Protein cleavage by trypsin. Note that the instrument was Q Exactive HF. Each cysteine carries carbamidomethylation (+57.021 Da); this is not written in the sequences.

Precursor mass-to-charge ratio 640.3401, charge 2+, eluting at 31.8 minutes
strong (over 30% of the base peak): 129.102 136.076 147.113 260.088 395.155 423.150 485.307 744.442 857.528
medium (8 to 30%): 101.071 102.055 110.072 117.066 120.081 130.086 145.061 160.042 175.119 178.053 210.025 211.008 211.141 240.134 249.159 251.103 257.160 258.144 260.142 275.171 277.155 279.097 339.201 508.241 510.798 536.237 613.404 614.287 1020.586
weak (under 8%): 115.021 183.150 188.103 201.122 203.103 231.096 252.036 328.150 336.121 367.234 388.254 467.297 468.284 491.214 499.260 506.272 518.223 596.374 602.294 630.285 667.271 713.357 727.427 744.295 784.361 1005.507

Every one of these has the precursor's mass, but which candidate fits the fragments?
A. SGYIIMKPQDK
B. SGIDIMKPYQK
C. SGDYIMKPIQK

Final answer: C, SGDYIMKPIQK.

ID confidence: 99%
Explained peaks: 260.088 -> b3, 136.076 -> Y immonium, 485.307 -> y4, 744.442 -> y6, 129.102 -> y1-H2O, 395.155 -> a4, 423.150 -> b4, 857.528 -> y7, 147.113 -> y1, 613.404 -> y5, 249.159 -> int YI-CO, 145.061 -> b2, 258.144 -> y2-NH3, 130.086 -> y1-NH3, 275.171 -> y2, 508.241 -> a5, 257.160 -> y2-H2O, 211.141 -> int PI, 510.798 -> y8(2+), 339.201 -> int PIQ, 536.237 -> b5, 251.103 -> int DY-CO, 101.071 -> Q immonium, 279.097 -> int DY, 260.142 -> int MK, 117.066 -> a2, 1020.586 -> y8, 277.155 -> int YI, 183.150 -> int PI-CO, 518.223 -> b5-H2O, 468.284 -> y4-NH3, 467.297 -> y4-H2O, 667.271 -> b6, 596.374 -> y5-NH3, 336.121 -> int GDY, 388.254 -> y3, 1005.507 -> b9